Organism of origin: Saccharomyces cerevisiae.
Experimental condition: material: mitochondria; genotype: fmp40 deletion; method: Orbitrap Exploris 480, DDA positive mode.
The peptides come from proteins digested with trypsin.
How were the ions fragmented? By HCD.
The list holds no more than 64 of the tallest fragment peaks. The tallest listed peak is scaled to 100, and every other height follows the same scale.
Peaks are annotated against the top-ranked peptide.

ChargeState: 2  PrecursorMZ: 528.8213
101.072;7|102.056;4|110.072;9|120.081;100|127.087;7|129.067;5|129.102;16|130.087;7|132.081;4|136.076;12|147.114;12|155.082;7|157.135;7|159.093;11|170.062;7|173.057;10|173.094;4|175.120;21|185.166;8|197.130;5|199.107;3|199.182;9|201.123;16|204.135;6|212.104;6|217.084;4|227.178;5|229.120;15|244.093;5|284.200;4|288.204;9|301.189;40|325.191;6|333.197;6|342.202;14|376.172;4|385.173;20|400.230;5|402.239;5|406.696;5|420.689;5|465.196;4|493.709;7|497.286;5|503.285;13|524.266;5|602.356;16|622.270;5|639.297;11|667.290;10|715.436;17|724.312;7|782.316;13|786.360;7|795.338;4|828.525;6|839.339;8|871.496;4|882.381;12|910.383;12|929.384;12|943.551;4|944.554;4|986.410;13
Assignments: 147.114 y1 +K | 204.135 y2 +G | 301.189 y3 +P | 402.239 y4 +T | 503.285 y5 +T | 602.356 y6 +V | 715.436 y7 +L | 828.525 y8 +I | 943.551 y9 +D | 229.120 b2 +ID | 342.202 b3 +I | 129.102 y1-H2O | 130.087 y1-NH3 | 201.123 a2 | 944.554 y9 isotope
Match: IDILVTTPGK
ID confidence: 99%
Modifications: none
Molecular formula: C48H85N11O15
Theoretical neutral mass: 1055.6227 Da
Intensity explained: 29%
Cleavages seen: 9 of 9
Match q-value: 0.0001
Protein: ATP-dependent RNA helicase MRH4, mitochondrial (MRH4, P53166)
Position in protein: 252-261
Observed mass: 1055.628 Da
Stretches of unproven order: none